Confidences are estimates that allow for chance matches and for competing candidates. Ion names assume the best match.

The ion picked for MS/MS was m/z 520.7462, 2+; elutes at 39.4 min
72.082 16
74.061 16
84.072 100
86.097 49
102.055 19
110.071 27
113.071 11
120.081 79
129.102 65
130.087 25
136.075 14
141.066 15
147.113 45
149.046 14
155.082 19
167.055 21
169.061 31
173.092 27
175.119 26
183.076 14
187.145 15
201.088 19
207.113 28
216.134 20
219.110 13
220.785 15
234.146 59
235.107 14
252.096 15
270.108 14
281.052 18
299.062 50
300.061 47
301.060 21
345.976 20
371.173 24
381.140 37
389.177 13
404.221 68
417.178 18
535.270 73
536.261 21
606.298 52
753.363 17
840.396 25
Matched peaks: 120.081 -> immonium F; 535.270 -> y5; 404.221 -> y4; 606.298 -> y6; 173.092 -> a2; 175.119 -> y1; 840.396 -> y8; 201.088 -> b2; 102.055 -> a1; 417.178 -> b4-H2O; 753.363 -> y7; 74.061 -> immonium T; 270.108 -> b3-H2O; 183.076 -> b2-H2O
Best match: EASFAMGATR
Estimated probability: 99%
PTMs: none | Elemental formula: C43H69N13O15S | Theoretical neutral mass: 1039.4757 Da | Precursor error: +2.1 ppm | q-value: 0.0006 | Source protein: Phosphate transport system permease protein (SP_1399, A0A0H2UQJ5) | Organism: Streptococcus pneumoniae | Measured neutral mass: 1039.478 Da | Stretches of unproven order: E1-A2, G7-T9

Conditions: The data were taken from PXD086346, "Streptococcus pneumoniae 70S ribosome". Organism: Streptococcus pneumoniae TIGR4. Enzyme: trypsin. The data come from Q Exactive HF.